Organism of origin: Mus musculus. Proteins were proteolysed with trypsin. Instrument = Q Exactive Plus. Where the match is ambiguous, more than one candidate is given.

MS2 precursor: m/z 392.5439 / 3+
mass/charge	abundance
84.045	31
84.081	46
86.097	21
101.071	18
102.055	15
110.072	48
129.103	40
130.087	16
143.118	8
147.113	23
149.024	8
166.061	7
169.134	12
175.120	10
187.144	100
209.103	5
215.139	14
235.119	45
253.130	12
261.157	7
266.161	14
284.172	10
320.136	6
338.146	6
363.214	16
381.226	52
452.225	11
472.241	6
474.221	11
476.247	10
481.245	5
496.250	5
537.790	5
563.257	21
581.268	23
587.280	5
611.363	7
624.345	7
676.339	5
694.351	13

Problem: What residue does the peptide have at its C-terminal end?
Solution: K = lysine.

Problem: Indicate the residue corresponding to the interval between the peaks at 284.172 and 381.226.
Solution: Gap 97.054: proline (P), residue mass 97.053.

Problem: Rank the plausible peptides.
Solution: TLEAHKDPHK, very high, 99%

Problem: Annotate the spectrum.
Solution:
ion	m/z
y1	147.11
y2	284.17
y3	381.23
y4	496.25
y5	624.35
y8(2+)	481.25
y9(2+)	537.79
b2	215.14
y1-H2O	129.10
y1-NH3	130.09
y2-H2O	266.16
y3-H2O	363.21
y8-H2O(2+)	472.24
a2	187.14
int AH	209.10
int PH	235.12
int EAH-H2O	320.14
int EAH	338.15
int AHKD	452.23
E-H2O immonium	84.05
K-NH3 immonium	84.08
L/I immonium	86.10
E immonium	102.06
H immonium	110.07

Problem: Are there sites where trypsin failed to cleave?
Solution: After K6; 1 in total.

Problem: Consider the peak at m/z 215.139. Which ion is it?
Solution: It is b2 at m/z 215.139: the first 2 residues (TL), charge 1+.

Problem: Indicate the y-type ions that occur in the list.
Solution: y1, y2, y3, y4, y5, y8 and y9.

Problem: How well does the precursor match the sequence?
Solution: Taking 392.5438 as the calculated m/z, the error equals +0.3 ppm.